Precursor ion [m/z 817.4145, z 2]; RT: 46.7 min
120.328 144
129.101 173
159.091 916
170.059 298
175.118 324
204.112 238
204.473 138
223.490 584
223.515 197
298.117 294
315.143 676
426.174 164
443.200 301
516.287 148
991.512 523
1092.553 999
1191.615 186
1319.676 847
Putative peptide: WQQVTSTSSININR
Confidence: probable
Chemical formula: C69H112N22O24
Explained intensity: 75%
Backbone bonds with an ion: 6 of 13
Measured neutral mass: 1632.814 Da
Residues the ladder does not order: W1-Q2, S6-I10, N11-N13
Ions assigned: 159.091 Imm-W, 175.118 y1, 298.117 b2-NH3, 315.143 b2, 426.174 b3-NH3, 443.200 b3, 516.287 y4, 991.512 y9, 1092.553 y10, 1191.615 y11, 1319.676 y12

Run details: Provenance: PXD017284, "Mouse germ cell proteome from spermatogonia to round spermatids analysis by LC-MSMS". The sample is from Mus musculus. Sample conditions: material: male germ cells; fraction: fraction 5. The enzyme used for digestion was trypsin. Peptides were fragmented with HCD and the spectra were recorded on Q Exactive HF.